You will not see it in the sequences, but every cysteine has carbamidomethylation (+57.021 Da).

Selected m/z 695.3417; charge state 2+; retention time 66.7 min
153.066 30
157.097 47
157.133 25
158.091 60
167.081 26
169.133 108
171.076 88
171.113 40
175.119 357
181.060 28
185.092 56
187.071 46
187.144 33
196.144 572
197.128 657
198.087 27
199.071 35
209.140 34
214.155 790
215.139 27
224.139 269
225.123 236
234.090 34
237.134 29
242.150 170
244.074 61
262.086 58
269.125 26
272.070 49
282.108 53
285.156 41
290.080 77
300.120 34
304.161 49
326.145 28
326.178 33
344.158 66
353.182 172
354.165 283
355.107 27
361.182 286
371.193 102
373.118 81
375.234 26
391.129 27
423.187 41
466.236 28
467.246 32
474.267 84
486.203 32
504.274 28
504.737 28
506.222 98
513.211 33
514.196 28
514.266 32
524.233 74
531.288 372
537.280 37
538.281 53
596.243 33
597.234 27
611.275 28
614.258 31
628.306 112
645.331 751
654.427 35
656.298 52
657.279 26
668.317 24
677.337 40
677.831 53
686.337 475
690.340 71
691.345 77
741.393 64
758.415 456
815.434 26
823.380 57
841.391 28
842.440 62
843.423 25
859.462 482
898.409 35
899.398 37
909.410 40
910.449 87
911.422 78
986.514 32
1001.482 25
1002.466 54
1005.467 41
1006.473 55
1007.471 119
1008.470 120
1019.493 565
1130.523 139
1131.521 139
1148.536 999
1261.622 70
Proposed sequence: QIECTINGLGER (firm, 99%)
PTMs: only the fixed ones; Molecular formula: C56H96N18O21S; Calculated mass: 1388.6718 Da; Explained intensity: 76%; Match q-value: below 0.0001; From protein: 2-isopropylmalate synthase (leuA, Q5LWC0); Protein positions: 228-239; Species: Ruegeria pomeroyi; Neutral mass: 1388.669 Da
Ion assignments: 175.119 y1; 304.161 y2; 361.182 y3; 474.267 y4; 531.288 y5; 645.331 y6; 758.415 y7; 859.462 y8; 1019.493 y9; 1148.536 y10; 1261.622 y11; 242.150 b2; 371.193 b3; 158.091 y1-NH3; 344.158 y3-NH3; 514.266 y5-NH3; 628.306 y6-NH3; 741.393 y7-NH3; 842.440 y8-NH3; 1001.482 y9-H2O; 1002.466 y9-NH3; 1130.523 y10-H2O; 224.139 b2-H2O; 225.123 b2-NH3; 353.182 b3-H2O; 354.165 b3-NH3; 513.211 b4-H2O; 514.196 b4-NH3; 614.258 b5-H2O; 841.391 b7-H2O; 898.409 b8-H2O; 899.398 b8-NH3; 214.155 a2; 686.337 precursor-H2O^2; 171.113 internal GL; 187.071 internal GE; 187.144 internal TI-CO; 197.128 internal TI-H2O; 215.139 internal TI; 234.090 internal CT-CO; 244.074 internal CT-H2O; 262.086 internal CT; 272.070 internal EC-H2O; 285.156 internal ING; 290.080 internal EC; 373.118 internal ECT-H2O; 391.129 internal ECT; 1131.521 y10-H2O iso1

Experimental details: Organisms in this study: Alteromonas macleodii and Ruegeria pomeroyi DSS-3. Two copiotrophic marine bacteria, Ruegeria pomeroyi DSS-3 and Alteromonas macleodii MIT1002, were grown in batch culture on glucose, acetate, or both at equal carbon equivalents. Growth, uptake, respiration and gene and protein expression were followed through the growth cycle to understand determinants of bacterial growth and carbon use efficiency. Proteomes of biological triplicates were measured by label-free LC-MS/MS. Conditions of this sample: strain: DSS-3; material: cells; medium: glucose + acetate. Protease for the digest: trypsin. Note that the instrument was Orbitrap Fusion.